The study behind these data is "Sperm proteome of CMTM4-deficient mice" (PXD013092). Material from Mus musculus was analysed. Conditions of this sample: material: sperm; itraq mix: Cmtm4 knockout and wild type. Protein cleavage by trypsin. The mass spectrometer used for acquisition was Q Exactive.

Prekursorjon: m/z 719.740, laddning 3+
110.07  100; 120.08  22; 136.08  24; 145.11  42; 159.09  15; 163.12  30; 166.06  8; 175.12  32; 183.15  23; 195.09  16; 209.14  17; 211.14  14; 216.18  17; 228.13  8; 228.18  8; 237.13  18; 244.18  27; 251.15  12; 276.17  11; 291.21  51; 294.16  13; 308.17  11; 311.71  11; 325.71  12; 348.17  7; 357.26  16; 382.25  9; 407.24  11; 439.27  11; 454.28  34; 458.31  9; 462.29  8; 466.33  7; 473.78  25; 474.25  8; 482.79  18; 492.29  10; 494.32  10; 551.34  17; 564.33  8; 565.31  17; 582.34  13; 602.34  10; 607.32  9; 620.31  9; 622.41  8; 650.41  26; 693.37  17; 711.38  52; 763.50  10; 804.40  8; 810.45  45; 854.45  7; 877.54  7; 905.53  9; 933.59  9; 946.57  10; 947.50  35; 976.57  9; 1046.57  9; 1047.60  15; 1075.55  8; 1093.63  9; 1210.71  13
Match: [iTRAQ4plex]-VIHGVINSFVHVEQYK[iTRAQ4plex]
Probability: 99%
Calculated mass: 2156.1986 Da | Matched intensity: 76% | Bond coverage: 15 of 15 | Protein: Cullin-2 (Cul2, Q9D4H8) | Position in protein: 180-195 | Organism: Mus musculus | Neutral mass: 2156.198 Da | Order not fixed by the main ion series: none
Labelled peaks: 110.07: immonium H | 120.08: immonium F | 136.08: immonium Y | 145.11: tag ion | 195.09: int. HG | 209.14: int. VH-CO | 216.18: a1 | 228.13: int. IN | 237.13: int. VH | 244.18: b1 | 251.15: int. IH | 276.17: b4++ | 291.21: y1 | 294.16: int. HGV | 308.17: int. IHG | 325.71: b5++ | 357.26: b2 | 382.25: b6++ | 407.24: int. IHGV | 439.27: b7++ | 454.28: y2 | 466.33: a3 | 473.78: b8-H2O++ | 474.25: y6++ | 482.79: b8++ | 494.32: b3 | 551.34: b4 | 564.33: y3-H2O | 565.31: y3-NH3 | 582.34: y3 | 622.41: a5 | 650.41: b5 | 693.37: y4-H2O | 711.38: y4 | 763.50: b6 | 810.45: y5 | 877.54: b7 | 946.57: b8-H2O | 947.50: y6 | 1046.57: y7 | 1093.63: b9-H2O | 1210.71: b10